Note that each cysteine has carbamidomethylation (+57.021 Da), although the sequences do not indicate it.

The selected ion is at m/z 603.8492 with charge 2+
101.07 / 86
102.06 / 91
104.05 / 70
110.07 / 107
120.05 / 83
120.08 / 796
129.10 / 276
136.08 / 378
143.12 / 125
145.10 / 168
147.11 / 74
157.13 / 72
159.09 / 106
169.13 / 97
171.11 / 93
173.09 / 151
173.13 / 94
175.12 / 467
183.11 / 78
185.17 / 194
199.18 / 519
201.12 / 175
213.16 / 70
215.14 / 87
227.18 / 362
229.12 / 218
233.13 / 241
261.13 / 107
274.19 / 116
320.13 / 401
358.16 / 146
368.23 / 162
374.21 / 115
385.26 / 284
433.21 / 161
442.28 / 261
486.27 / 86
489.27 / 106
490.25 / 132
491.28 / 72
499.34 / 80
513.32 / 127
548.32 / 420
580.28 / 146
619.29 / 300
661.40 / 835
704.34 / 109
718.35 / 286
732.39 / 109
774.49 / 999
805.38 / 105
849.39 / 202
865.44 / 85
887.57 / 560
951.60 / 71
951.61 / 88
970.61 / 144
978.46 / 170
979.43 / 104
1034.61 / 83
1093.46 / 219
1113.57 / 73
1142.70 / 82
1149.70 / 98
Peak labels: 104.05 immonium M | 136.08 immonium Y | 145.10 a2 | 173.09 b2 | 175.12 y1 | 320.13 b3 | 368.23 y3-NH3 | 374.21 internal M[Oxidation]II | 385.26 y3 | 433.21 b4 | 548.32 y4 | 661.40 y5 | 774.49 y6 | 887.57 y7 | 970.61 y8-CH4SO | 1034.61 y8
Peptide call: TAM[Oxidation]IILYPLR
ID confidence: 0.99
Explained intensity: 42% | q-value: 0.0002 | Residues whose order the peaks leave open: T1-A2, P8-L9

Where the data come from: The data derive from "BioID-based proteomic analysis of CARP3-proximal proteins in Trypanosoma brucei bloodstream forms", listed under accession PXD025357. Organism(s): Trypanosoma brucei. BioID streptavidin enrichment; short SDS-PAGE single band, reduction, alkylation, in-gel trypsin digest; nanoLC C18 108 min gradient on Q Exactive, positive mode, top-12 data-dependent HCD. Recorded for this sample: material: cells; time: bloodstream form. Enzyme: trypsin. The mass spectrometer was Q Exactive. Charge deconvolution was applied to those fragments whose charge was readable.